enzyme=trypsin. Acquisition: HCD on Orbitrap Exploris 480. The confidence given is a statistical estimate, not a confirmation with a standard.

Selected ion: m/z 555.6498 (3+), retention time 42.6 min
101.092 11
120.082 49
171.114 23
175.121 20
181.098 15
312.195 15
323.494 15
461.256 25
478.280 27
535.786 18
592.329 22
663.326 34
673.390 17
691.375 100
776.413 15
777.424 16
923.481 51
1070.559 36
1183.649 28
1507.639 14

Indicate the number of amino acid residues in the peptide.
14 amino acid residues.

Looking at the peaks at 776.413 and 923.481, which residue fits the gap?
A gap of 147.068 fits phenylalanine (F), residue mass 147.068.

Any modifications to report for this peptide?
None to report.

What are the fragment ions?
| m/z | ion |
|---|---|
| 175.121 | y1 +R |
| 663.326 | y5 |
| 776.413 | y6 +I |
| 923.481 | y7 +F |
| 1070.559 | y8 +F |
| 535.786 | y8++ |
| 1183.649 | y9 +L |
| 592.329 | y9++ |
| 691.375 | y11++ +PT |
| 461.256 | y11+++ |
| 171.114 | b2 +LG |
| 312.195 | LPT internal |
| 120.082 | imm(F) |

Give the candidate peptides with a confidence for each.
{"LGLPTLFFINKMDR": "99%"}